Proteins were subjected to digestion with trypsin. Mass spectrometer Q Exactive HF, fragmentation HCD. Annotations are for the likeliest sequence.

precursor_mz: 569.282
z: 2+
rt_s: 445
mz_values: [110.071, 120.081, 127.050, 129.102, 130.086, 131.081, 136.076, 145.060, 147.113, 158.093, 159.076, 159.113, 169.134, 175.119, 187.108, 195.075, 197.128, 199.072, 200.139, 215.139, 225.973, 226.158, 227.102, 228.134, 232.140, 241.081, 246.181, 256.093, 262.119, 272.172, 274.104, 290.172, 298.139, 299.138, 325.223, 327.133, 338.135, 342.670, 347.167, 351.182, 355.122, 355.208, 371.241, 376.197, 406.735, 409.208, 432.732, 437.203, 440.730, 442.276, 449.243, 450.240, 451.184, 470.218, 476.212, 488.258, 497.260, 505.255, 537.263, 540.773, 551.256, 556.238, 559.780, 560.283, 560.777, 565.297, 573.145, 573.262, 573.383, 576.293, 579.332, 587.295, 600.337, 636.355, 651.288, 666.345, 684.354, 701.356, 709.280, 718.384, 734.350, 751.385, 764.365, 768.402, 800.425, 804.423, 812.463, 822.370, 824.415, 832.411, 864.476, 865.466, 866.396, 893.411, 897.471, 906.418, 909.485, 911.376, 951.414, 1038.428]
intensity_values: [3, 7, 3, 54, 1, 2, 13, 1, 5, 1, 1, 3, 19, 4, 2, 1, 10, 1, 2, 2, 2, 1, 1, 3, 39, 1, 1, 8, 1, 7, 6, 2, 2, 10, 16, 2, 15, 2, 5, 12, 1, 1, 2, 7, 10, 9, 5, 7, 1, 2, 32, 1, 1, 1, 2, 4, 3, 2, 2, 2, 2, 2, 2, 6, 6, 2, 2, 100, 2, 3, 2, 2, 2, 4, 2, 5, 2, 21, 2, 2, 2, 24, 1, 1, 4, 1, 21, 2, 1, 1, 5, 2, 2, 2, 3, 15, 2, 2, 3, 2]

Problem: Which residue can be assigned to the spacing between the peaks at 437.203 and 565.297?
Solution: Gap of 128.094 observed, consistent with residue mass 128.095 for lysine (K).

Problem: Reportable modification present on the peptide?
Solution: Yes. Modification list: cyclisation to pyroglutamate on the N-terminus.

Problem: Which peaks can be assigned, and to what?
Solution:
- y1-NH3, 158.093
- PV-CO internal, 169.134
- y1, 175.119
- PV internal, 197.128
- EP internal, 227.102
- y2, 232.140
- b2, 241.081
- PVK internal, 325.223
- b3, 338.135
- y6-NH3²⁺, 342.670
- y3, 347.167
- y6²⁺, 351.182
- a4, 409.208
- b4, 437.203
- y8-NH3²⁺, 440.730
- y8²⁺, 449.243
- y4, 476.212
- y9-NH3²⁺, 505.255
- y5-NH3, 556.238
- b5, 565.297
- y5, 573.262
- PVKPED internal, 666.345
- y6, 701.356
- y7, 800.425
- y8, 897.471
- b8, 906.418

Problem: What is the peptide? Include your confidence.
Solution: (pyro)-QEPVKPEDGR (99%)

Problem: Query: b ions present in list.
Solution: b2, b3, b4, b5 and b8.

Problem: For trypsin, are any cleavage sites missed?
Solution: Zero missed sites.

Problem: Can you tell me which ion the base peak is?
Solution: The m/z 573.262 peak is y5, meaning the last 5 residues (PEDGR), charge 1+.

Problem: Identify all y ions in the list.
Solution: y1, y2, y3, y4, y5, y6, y7 and y8.